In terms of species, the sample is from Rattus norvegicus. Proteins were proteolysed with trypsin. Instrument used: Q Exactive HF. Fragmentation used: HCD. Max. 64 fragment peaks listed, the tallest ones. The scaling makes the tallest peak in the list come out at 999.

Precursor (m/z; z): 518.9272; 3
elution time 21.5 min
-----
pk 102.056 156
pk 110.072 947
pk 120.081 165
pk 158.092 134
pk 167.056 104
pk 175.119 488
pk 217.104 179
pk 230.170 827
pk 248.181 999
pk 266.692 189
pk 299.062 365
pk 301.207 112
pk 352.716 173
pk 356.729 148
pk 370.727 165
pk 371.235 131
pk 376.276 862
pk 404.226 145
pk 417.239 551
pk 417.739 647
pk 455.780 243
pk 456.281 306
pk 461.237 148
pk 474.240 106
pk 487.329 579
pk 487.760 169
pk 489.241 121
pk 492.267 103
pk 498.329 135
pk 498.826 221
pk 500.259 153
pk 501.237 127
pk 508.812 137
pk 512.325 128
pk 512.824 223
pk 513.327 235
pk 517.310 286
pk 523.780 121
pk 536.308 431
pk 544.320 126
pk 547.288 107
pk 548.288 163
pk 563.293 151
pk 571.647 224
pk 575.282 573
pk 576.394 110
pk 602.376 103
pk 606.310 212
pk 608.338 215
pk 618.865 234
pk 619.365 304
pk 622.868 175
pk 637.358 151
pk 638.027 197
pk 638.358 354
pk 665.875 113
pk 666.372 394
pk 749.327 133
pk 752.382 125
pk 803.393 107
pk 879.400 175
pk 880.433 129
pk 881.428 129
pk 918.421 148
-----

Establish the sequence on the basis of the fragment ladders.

From precursor m/z 518.9272 and charge 3+, the neutral mass comes to 1553.760 Da.

Series: y; read from: C-terminus; start: water plus a proton (19.018):
y1 376.276: +357.258 = K(+229.16)
y2 536.308: +160.032 = C(+57.02)
y3 637.358: +101.050 = T
y4 752.382: +115.024 = D
From the final y ion to the whole peptide (MH+): 802.39 = an open gap

The b series goes from the N-terminus, and its starting value is a proton (1.007):
b1 301.207: +300.200 = A with the terminal +229.16
b2 461.237: +160.030 = C(+57.02)
b3 575.282: +114.045 = N
b5 803.393: +228.111 = maybe D + L/I, or E + V, or M + P; order not shown
b6 918.421: +115.028 = D
Last b -> MH+ - H2O (whole peptide): 618.34 = an open gap

These steps get as far as (tmt)-AC(cam)N[228.111 Da]DTC(cam)K(tmt), leaving the gaps open.

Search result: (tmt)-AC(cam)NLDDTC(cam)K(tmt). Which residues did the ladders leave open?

Gap 228.111 -> LD (228.111)
Peptide mass: 1553.758 Da (calculated).

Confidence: confident, 99%
Interpreted peaks: 230.170 is whole tag, 301.207 is b1, 376.276 is y1, 461.237 is b2, 536.308 is y2, 547.288 is a3, 575.282 is b3, 637.358 is y3, 752.382 is y4, 803.393 is b5, 918.421 is b6